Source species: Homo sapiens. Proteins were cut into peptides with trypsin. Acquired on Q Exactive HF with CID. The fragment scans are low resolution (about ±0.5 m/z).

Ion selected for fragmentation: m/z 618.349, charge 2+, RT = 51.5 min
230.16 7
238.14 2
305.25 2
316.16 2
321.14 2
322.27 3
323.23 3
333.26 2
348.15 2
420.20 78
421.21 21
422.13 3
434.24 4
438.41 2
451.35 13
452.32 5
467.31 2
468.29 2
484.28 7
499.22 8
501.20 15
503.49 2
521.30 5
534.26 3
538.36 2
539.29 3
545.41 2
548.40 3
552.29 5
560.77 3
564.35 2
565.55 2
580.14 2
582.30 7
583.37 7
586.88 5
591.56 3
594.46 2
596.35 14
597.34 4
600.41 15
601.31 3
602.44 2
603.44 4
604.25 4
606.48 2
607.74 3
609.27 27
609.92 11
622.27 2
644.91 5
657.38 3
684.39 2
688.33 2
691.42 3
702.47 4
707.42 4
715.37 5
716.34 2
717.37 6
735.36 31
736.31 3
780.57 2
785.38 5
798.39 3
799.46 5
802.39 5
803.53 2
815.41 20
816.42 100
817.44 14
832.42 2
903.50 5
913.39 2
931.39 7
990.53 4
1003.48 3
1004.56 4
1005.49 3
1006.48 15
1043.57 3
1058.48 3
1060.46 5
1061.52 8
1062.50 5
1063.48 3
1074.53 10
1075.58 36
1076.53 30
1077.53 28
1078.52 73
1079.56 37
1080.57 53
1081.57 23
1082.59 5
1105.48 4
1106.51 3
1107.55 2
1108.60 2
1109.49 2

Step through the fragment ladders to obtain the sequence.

The uncharged mass of the precursor at m/z 618.349 (2+) is 1234.683 Da.

The y series is read from the C-terminus and starts from water plus a proton (19.018):
y ion 333.26: +314.24 = possibly Q + W (order not shown)
y ion 501.20: +167.94 = possibly A + P (order not shown)
y ion 715.37: +214.17 = possibly D + V, or L/I + T (order not shown)
y ion 816.42: +101.05 = T
The gap from the last y ion to the whole peptide (MH+) is 419.27, which corresponds to D with the terminal +304.21

With a proton (1.007) as the starting point, the b ladder from the N-terminus reads:
b1 420.20: +419.19 = D with the terminal +304.21
b2 521.30: +101.10 = T
b3 622.27: +100.97 = T
b4 735.36: +113.09 = L/I
b5 832.42: +97.06 = P
b6 903.50: +71.08 = A
b7 990.53: +87.03 = S
b8 1061.52: +70.99 = A
MH+ minus water minus the last b ion: 156.16 = R

matched_peptide = [+304.2071]-DTTLPASAR; calculated_mass = 1234.684 Da. The mass differences alone cannot distinguish L from I.

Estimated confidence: high, 99%
Identified fragments: 333.26: y3; 420.20: b1; 421.21: b1 iso1; 501.20: y5; 521.30: b2; 596.35: y6-H2O; 604.25: b3-H2O; 609.27: prec-H2O^2+; 622.27: b3; 707.42: a4; 715.37: y7; 716.34: y7 iso1; 717.37: b4-H2O; 735.36: b4; 736.31: b4 iso1; 798.39: y8-H2O; 815.41: b5-NH3; 816.42: y8; 817.44: y8 iso1; 832.42: b5; 903.50: b6; 990.53: b7; 1043.57: b8-H2O; 1061.52: b8; 1062.50: b8 iso1